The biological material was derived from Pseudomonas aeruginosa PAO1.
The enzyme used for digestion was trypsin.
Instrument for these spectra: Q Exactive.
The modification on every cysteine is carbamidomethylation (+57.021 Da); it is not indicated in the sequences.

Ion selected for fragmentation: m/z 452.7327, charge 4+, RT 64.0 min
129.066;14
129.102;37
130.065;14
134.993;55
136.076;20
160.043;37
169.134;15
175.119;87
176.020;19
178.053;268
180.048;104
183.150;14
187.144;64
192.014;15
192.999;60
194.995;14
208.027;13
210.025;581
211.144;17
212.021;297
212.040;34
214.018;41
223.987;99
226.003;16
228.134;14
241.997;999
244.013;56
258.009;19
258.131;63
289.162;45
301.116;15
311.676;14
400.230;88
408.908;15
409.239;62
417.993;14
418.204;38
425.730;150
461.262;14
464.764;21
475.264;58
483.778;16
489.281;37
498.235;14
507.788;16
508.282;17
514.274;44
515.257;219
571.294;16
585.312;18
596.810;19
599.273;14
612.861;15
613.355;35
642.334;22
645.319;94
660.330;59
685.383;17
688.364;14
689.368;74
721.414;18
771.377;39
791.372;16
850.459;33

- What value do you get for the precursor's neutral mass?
  1806.902 Da, found by subtracting 1.00728 from the m/z and multiplying the difference by 4.

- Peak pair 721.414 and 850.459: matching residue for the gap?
  gap=129.045; residue=glutamate (E); residue mass=129.043

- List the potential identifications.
  RINHTVEVQDTPENR (very strong)

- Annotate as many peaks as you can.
  y4 515.257 | b7++ 425.730 | y1 175.119 | y4++ 258.131 | b8++ 475.264 | y2 289.162 | y3 418.204 | b7 850.459 | b10++ 596.810 | b6 721.414 | y5-NH3 599.273 | b5++ 311.676 | y4-NH3 498.235

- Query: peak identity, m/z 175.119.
  At m/z 175.119 the ion is y1, which denotes the last residue (R), charge 1+.

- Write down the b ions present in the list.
  b5, b6, b7, b8 and b10.

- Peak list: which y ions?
  y1, y2, y3 and y4.

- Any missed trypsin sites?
  It contains 1, located after R1.